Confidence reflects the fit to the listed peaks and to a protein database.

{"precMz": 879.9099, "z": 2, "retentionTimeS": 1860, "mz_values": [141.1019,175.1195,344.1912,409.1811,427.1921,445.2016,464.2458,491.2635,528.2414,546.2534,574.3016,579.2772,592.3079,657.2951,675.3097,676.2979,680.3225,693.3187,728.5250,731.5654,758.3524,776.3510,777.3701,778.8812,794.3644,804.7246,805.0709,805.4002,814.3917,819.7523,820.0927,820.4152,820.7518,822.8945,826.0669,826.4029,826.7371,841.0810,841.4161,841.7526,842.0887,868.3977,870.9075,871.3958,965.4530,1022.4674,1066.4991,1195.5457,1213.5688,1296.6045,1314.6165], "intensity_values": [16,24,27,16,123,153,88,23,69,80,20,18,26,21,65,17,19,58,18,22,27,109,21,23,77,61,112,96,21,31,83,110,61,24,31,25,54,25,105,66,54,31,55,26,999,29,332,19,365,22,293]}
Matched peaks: 175.1195 y1, 344.1912 int K[GG]T, 427.1921 b3-H2O, 445.2016 b3, 464.2458 y4, 491.2635 int K[GG]TF, 528.2414 b4-H2O, 546.2534 b4, 579.2772 y5, 592.3079 int K[GG]TFT, 675.3097 b5-H2O, 676.2979 b5-NH3, 680.3225 y6, 693.3187 b5, 776.3510 b6-H2O, 778.8812 y13^2+, 794.3644 b6, 868.3977 y8, 870.9075 p-H2O^2+, 871.3958 p-NH3^2+, 965.4530 y9, 1066.4991 y10, 1195.5457 y11-H2O, 1213.5688 y11, 1296.6045 y12-H2O, 1314.6165 y12
Candidate: DSK[GG]TFTPSTTDTSTR, very strong, 99%
Modified residues: a diglycine remnant of ubiquitin on K3; Elemental formula: C71H115N21O31; Calculated mass: 1757.8068 Da; Mass error: -0.9 ppm; Explained intensity: 73%; Cleavages seen: 10 of 14; Protein match: C5a anaphylatoxin chemotactic receptor 1 (C5ar1, P30993)

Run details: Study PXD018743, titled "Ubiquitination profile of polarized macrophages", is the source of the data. This sample is of Mus musculus origin. The proteins had been digested by trypsin. Spectra were recorded on Q Exactive using HCD fragmentation.